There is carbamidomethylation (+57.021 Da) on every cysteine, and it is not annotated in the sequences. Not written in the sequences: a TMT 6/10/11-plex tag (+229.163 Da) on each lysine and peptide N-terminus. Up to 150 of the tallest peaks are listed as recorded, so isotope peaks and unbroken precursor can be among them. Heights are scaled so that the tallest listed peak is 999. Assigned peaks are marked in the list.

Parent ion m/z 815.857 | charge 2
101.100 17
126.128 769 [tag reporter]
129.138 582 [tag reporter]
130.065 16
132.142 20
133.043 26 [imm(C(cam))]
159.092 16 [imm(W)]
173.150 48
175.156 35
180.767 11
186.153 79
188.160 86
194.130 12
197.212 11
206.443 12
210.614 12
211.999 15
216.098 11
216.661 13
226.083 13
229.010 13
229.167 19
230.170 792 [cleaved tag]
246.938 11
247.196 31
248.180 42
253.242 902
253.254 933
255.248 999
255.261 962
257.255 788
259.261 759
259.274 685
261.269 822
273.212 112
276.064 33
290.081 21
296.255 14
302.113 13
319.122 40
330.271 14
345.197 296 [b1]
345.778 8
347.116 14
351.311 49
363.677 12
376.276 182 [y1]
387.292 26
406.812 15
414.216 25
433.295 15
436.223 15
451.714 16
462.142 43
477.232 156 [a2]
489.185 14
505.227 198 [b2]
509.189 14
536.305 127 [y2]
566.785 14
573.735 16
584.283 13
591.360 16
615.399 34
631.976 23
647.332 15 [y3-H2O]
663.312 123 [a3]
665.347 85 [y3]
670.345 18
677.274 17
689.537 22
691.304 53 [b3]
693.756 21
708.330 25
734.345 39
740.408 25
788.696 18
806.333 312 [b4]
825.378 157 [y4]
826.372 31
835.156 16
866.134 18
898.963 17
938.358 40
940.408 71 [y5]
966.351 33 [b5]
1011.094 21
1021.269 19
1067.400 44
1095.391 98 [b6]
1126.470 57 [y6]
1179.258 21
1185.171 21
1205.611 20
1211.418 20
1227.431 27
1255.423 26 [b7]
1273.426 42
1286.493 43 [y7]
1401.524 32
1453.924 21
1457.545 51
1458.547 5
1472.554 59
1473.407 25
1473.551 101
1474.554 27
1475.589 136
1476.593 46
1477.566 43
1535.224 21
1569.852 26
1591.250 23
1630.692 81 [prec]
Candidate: DCWDCECK
Assignment confidence: near certain, 99%
Not ruled out: n/a
Chemical formula: C61[13C]8H105N15[15N]2O22S3
Share of listed intensity explained: 32%
From protein: Glycine--tRNA ligase (MGAL_10B063688, A0A8B6D126)
Protein positions: 445-452
Protein's organism: Mytilus galloprovincialis
Measured neutral mass: 1629.699 Da

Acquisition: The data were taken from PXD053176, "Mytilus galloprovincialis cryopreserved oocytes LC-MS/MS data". Sample: Mytilus galloprovincialis. Digest: trypsin. Data were collected on LTQ Orbitrap Elite.